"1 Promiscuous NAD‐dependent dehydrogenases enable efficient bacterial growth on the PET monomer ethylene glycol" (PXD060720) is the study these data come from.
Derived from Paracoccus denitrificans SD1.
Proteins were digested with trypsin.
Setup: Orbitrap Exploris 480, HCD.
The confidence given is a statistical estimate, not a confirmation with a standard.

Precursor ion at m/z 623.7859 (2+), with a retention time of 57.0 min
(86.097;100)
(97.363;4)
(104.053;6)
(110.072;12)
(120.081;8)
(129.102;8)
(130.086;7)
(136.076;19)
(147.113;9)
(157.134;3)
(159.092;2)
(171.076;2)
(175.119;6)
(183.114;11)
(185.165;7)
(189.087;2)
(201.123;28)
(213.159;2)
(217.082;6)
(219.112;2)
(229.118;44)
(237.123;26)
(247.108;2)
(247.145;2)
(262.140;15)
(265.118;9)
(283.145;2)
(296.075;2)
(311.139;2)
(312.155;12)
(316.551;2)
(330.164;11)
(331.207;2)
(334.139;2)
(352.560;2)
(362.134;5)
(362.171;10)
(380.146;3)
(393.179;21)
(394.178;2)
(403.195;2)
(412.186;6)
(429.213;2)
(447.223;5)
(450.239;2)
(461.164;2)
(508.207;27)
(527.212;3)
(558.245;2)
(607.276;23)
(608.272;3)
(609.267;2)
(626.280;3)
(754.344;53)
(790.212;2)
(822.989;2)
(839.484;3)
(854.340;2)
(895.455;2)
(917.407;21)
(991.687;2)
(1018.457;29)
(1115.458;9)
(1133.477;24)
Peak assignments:
y1 +K 147.113
y2 +D 262.140
y3 +M 393.179
y4 +D 508.207
y5 +V 607.276
y6 +F 754.344
y7 +Y 917.407
y8 +T 1018.457
y9 +D 1133.477
b2 +ID 229.118
b3 +T 330.164
y1-H2O 129.102
y1-NH3 130.086
y9-H2O++ 558.245
b3-H2O 312.155
a2 201.123
DT-CO internal 189.087
DT internal 217.082
TY-CO internal 237.123
TY-H2O internal 247.108
FV internal 247.145
TY internal 265.118
YF-CO internal 283.145
YF internal 311.139
DTY-H2O internal 362.134
FVD internal 362.171
DTY internal 380.146
TYF-H2O internal 394.178
TYF internal 412.186
DTYF internal 527.212
immonium L/I 86.097
immonium M 104.053
immonium F 120.081
immonium Y 136.076
Putative peptide: IDTYFVDMDK
How sure: 0.99
Close rivals: n/a
PTMs: none | Chemical formula: C56H83N11O19S | Cleavages seen: 9 of 9 | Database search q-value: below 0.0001 | From protein: Succinate dehydrogenase iron-sulfur subunit (sdhB, Q59662) | Position in protein: 45-54 | Protein's organism: Paracoccus denitrificans | Observed mass: 1245.557 Da